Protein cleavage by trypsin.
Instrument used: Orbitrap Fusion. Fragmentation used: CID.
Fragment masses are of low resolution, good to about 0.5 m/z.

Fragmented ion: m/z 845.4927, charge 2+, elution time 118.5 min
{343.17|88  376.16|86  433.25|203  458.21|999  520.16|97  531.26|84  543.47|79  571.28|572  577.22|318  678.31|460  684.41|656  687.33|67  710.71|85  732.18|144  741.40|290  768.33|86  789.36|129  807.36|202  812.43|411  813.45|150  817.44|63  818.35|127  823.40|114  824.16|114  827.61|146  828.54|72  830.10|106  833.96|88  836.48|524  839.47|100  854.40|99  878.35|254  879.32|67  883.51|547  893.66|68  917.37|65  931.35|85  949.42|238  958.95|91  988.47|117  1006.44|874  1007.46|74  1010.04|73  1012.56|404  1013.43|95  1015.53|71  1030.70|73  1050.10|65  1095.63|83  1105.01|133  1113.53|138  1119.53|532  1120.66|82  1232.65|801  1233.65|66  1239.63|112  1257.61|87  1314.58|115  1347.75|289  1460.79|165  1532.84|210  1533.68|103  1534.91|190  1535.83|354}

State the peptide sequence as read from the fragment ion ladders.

Precursor neutral mass is 1688.971 Da (m/z 845.4927, charge state 2+).

The y ions, taken from the C-terminus, build up from water plus a proton (19.018):
y1 376.16: +357.14 = K(+229.16)
y2 433.25: +57.09 = G
y3 520.16: +86.91 = S
y4 577.22: +57.06 = G
y5 678.31: +101.09 = T
y6 807.36: +129.05 = E
y7 878.35: +70.99 = A
y8 949.42: +71.07 = A
y9 1006.44: +57.02 = G
y10 1119.53: +113.09 = L/I
y11 1232.65: +113.12 = L/I
y12 1347.75: +115.10 = D
Step from the last y ion to MH+: 342.23 = L/I with the terminal +229.16

Series: b; read from: N-terminus; start: a proton (1.007):
b1 343.17: +342.16 = L/I with the terminal +229.16
b2 458.21: +115.04 = D
b3 571.28: +113.07 = L/I
b4 684.41: +113.13 = L/I
b5 741.40: +56.99 = G
b6 812.43: +71.03 = A
b7 883.51: +71.08 = A
b8 1012.56: +129.05 = E
b9 1113.53: +100.97 = T
b11 1257.61: +144.08 = a gap that could be G + S
b12 1314.58: +56.97 = G
MH+ minus water minus the last b ion: 357.39 = K(+229.16)

It matches [TMT6plex]-LDILGAAETGSGK[TMT6plex], which is 1688.971 Da by calculation. The mass differences alone cannot distinguish L from I.

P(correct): 99%
Identified fragments:
m/z 376.16: y1
m/z 433.25: y2
m/z 520.16: y3
m/z 577.22: y4
m/z 678.31: y5
m/z 807.36: y6
m/z 878.35: y7
m/z 949.42: y8
m/z 1006.44: y9
m/z 1119.53: y10
m/z 1232.65: y11
m/z 1347.75: y12
m/z 343.17: b1
m/z 458.21: b2
m/z 571.28: b3
m/z 684.41: b4
m/z 741.40: b5
m/z 812.43: b6
m/z 883.51: b7
m/z 1012.56: b8
m/z 1113.53: b9
m/z 1257.61: b11
m/z 1314.58: b12
m/z 789.36: y6-H2O
m/z 931.35: y8-H2O
m/z 988.47: y9-H2O
m/z 1095.63: b9-H2O
m/z 1239.63: b11-H2O
m/z 543.47: a3
m/z 836.48: prec-H2O++
m/z 813.45: b6 isotope
m/z 879.32: y7 isotope
m/z 1007.46: y9 isotope
m/z 1013.43: b8 isotope
m/z 1120.66: y10 isotope
m/z 1233.65: y11 isotope